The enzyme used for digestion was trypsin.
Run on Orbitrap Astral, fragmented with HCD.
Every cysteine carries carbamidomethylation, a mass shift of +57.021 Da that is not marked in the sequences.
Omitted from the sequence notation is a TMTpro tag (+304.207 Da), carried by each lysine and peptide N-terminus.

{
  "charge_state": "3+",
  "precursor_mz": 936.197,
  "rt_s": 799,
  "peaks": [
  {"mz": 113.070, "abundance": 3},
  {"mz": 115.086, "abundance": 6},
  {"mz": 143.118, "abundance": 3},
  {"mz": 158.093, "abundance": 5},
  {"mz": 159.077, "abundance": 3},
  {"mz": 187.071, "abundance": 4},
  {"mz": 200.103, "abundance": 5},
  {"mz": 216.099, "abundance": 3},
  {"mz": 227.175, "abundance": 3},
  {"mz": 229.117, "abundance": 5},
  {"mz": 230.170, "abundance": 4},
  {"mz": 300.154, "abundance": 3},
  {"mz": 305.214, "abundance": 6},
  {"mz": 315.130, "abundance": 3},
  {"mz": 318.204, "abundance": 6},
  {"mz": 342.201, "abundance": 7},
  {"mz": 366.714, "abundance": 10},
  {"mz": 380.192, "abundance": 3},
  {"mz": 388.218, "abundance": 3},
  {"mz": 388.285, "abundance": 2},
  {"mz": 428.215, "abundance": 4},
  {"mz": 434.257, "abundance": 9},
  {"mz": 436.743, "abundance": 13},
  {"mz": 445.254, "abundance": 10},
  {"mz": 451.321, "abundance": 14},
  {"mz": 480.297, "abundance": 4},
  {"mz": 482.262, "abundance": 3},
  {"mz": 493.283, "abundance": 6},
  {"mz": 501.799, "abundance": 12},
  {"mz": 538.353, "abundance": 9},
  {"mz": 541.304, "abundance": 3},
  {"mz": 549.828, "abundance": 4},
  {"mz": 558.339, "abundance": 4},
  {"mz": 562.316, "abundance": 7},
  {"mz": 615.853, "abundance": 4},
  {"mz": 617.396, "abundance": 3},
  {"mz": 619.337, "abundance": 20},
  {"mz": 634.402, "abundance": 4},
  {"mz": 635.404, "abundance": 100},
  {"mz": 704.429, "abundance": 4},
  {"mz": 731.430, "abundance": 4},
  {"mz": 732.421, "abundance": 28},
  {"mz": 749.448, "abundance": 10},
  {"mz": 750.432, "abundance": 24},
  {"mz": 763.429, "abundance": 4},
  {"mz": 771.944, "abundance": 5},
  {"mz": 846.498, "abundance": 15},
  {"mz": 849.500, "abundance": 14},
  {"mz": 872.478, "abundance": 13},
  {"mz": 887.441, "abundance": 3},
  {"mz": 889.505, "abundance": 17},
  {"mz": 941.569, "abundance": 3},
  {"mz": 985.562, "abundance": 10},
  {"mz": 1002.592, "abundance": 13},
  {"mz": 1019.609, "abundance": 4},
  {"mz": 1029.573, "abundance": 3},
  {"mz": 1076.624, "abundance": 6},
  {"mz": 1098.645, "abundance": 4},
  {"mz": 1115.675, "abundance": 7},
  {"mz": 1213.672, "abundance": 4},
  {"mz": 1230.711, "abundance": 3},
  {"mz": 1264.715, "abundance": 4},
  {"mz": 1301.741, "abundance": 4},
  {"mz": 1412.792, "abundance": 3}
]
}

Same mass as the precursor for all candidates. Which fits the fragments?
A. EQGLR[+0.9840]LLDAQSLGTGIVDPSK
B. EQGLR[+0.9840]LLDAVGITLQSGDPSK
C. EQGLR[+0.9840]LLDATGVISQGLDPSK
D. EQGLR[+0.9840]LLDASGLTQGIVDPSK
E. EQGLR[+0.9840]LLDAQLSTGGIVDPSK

Answer: E

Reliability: 90%
Fragment annotation:
| m/z | ion |
|---|---|
| 159.077 | TG internal |
| 187.071 | DA internal |
| 200.103 | AQ internal |
| 216.099 | TGG internal |
| 227.175 | LL internal |
| 229.117 | LD internal |
| 300.154 | LDA internal |
| 305.214 | tag ion |
| 315.130 | DAQ internal |
| 318.204 | y(3)^2+ |
| 342.201 | LLD internal |
| 366.714 | y(4)-18^2+ |
| 428.215 | LDAQ internal |
| 434.257 | b(1) |
| 436.743 | b(5)-17^2+ |
| 445.254 | b(5)^2+ |
| 451.321 | y(1) |
| 493.283 | b(6)-17^2+ |
| 501.799 | b(6)^2+ |
| 538.353 | y(2) |
| 549.828 | b(7)-17^2+ |
| 558.339 | b(7)^2+ |
| 562.316 | b(2) |
| 615.853 | b(8)^2+ |
| 617.396 | y(3)-18 |
| 619.337 | b(3) |
| 635.404 | y(3) |
| 704.429 | a(4) |
| 732.421 | b(4) |
| 750.432 | y(4) |
| 763.429 | b(11)-17^2+ |
| 771.944 | b(11)^2+ |
| 849.500 | y(5) |
| 872.478 | b(5)-17 |
| 889.505 | b(5) |
| 985.562 | b(6)-17 |
| 1002.592 | b(6) |
| 1019.609 | y(7) |
| 1029.573 | y(17)-17^2+ |
| 1076.624 | y(8) |
| 1098.645 | b(7)-17 |
| 1115.675 | b(7) |
| 1213.672 | b(8)-17 |
| 1230.711 | b(8) |
| 1264.715 | y(10) |
| 1301.741 | b(9) |